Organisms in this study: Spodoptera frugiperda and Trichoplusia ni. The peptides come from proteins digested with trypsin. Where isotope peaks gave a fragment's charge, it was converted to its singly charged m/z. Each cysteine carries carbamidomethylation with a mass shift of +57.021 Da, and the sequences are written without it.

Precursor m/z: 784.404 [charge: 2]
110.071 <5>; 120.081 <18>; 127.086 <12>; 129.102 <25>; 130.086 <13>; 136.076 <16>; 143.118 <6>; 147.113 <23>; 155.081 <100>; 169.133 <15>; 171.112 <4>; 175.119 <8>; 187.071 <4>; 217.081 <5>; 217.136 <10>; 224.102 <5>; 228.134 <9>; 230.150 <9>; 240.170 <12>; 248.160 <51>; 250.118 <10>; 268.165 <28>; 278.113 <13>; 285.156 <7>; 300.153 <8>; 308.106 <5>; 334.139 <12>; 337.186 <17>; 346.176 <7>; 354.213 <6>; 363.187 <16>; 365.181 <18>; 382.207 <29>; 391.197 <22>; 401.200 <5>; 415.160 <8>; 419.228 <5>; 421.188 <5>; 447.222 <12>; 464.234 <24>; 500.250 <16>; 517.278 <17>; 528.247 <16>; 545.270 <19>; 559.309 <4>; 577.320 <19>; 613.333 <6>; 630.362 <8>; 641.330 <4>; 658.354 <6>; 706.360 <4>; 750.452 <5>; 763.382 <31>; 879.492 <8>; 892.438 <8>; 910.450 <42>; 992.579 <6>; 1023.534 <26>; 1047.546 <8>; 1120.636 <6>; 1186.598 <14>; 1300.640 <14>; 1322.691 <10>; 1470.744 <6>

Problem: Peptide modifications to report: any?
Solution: Negative.

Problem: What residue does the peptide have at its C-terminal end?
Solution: Lysine (K).

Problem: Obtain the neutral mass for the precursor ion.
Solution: 1566.793 Da, from (m/z − 1.00728) × 2.

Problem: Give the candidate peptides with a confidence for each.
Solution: PGINYLFGELTDTK - 99%

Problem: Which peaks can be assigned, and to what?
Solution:
  147.113 y1
  248.160 y2
  363.187 y3
  464.234 y4
  577.320 y5
  706.360 y6
  763.382 y7
  910.450 y8
  1023.534 y9
  1186.598 y10
  1300.640 y11
  1470.744 y13
  155.081 b2
  268.165 b3
  382.207 b4
  545.270 b5
  658.354 b6
  129.102 y1-H2O
  130.086 y1-NH3
  230.150 y2-H2O
  559.309 y5-H2O
  892.438 y8-H2O
  365.181 b4-NH3
  528.247 b5-NH3
  641.330 b6-NH3
  127.086 a2
  240.170 a3
  354.213 a4
  517.278 a5
  630.362 a6
  143.118 GI-CO internal
  171.112 GI internal
  187.071 GE internal
  217.081 TD internal
  228.134 IN internal
  250.118 NY-CO internal
  278.113 NY internal
  285.156 GIN internal
  300.153 GEL internal
  334.139 FGE internal
  391.197 INY internal
  401.200 GELT internal
  447.222 LFGE internal
  120.081 imm(F)
  136.076 imm(Y)

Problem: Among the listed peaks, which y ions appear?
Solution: y1, y2, y3, y4, y5, y6, y7, y8, y9, y10, y11 and y13.

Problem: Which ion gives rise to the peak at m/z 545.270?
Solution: At m/z 545.270 the ion is b5, which denotes the first 5 residues (PGINY), charge 1+.

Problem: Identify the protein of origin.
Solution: SFRICE_035636 (SFRICE_035636, A0A2H1W109, Spodoptera frugiperda), residues 429 to 442; it is shared, with other genes numbering 1.